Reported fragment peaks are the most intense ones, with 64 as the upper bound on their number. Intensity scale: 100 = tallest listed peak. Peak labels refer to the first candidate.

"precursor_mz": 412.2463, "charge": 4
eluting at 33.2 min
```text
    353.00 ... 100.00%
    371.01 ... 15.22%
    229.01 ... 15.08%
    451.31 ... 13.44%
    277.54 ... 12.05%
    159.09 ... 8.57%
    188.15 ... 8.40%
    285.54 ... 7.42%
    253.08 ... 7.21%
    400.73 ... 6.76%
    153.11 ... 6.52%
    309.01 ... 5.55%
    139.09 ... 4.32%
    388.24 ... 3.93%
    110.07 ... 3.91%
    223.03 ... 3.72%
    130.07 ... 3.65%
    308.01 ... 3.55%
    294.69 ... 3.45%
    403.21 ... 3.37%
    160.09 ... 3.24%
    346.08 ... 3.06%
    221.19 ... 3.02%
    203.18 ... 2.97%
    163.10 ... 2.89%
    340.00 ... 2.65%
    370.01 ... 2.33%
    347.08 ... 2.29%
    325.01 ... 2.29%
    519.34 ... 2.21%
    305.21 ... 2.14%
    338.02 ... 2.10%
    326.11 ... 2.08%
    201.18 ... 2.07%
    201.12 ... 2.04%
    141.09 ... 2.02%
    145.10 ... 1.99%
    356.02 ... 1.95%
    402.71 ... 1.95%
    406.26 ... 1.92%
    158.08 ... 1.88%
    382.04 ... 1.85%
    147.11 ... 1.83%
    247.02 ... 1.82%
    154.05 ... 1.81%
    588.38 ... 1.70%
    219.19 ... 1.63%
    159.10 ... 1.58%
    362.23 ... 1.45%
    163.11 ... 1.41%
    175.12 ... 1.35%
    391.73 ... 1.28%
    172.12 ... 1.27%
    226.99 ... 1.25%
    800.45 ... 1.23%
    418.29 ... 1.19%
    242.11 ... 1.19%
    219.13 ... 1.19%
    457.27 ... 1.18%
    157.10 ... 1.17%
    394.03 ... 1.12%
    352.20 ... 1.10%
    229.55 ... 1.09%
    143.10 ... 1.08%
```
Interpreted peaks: 451.31 y1 | 588.38 y2 | 294.69 y2 2+ | 352.20 y3 2+ | 800.45 y4 | 400.73 y4 2+ | 457.27 y5 2+ | 406.26 b1 | 519.34 b2 | 391.73 y4-H2O 2+ | 110.07 immonium H
Peptide call: [+304.2054]-TLVDIPDHK[+304.2054] - strong
Calculated mass: 1644.9660 Da; Precursor error: -6.0 ppm; Protein's organism: Penaeus vannamei; Neutral mass: 1644.956 Da; Order not shown by the fragments: V3-D4

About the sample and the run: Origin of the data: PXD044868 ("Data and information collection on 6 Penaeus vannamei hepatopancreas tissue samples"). Sample: Penaeus vannamei. The sample: material: hepatopancreas; treatment: white spot syndrome virus infection; time: 12 h post infection. The proteins had been digested by trypsin. These spectra were measured on Q Exactive HF.